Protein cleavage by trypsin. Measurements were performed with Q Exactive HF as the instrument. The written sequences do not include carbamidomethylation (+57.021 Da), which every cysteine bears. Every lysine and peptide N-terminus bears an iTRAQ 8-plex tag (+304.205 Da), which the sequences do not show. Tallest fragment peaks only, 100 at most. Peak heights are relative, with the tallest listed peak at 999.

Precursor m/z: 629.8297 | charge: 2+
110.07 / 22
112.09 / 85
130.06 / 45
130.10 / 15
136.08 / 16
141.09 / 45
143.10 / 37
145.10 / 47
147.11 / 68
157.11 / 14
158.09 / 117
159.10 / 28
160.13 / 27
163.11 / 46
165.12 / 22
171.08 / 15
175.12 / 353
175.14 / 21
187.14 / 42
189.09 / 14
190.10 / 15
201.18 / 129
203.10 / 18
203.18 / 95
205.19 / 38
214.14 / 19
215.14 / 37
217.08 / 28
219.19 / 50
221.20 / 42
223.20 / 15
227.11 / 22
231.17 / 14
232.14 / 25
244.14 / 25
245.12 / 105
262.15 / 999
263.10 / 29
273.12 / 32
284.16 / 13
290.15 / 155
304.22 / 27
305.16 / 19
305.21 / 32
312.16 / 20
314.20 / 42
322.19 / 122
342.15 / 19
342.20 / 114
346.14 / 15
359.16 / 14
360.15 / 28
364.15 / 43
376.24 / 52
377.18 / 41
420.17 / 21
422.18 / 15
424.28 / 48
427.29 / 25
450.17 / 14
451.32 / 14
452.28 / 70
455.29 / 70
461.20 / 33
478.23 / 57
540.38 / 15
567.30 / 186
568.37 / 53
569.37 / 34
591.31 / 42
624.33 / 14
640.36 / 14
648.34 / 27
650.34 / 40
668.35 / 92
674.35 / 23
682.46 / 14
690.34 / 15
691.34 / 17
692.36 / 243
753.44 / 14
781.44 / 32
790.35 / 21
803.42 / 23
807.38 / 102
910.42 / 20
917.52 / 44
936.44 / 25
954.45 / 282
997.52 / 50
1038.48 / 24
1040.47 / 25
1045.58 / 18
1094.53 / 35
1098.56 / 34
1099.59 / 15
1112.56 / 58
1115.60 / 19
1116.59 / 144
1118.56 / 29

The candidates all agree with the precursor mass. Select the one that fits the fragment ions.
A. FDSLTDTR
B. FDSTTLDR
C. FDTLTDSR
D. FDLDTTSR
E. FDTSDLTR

Choice C (FDTLTDSR). Matching the b and y ions to the spectrum gives 5 for A, 6 for B, 12 for C, 7 for D and 7 for E.

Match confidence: confident, 99%
Peak assignments: y1 +R 175.12; y2 +S 262.15; y3 +D 377.18; y4 +T 478.23; y5 +L 591.31; y6 +T 692.36; y7 +D 807.38; b1 +F 452.28; b2 +D 567.30; b3 +T 668.35; b4 +L 781.44; b6 +TD 997.52; y1-H2O 157.11; y1-NH3 158.09; y2-H2O 244.14; y2-NH3 245.12; y3-H2O 359.16; y3-NH3 360.15; y4-NH3 461.20; y6-H2O 674.35; y7-NH3 790.35; b3-H2O 650.34; a1 424.28; a3 640.36; int. TL-CO 187.14; int. DT-CO 189.09; int. TL 215.14; int. DT 217.08; Imm-R-NH3 112.09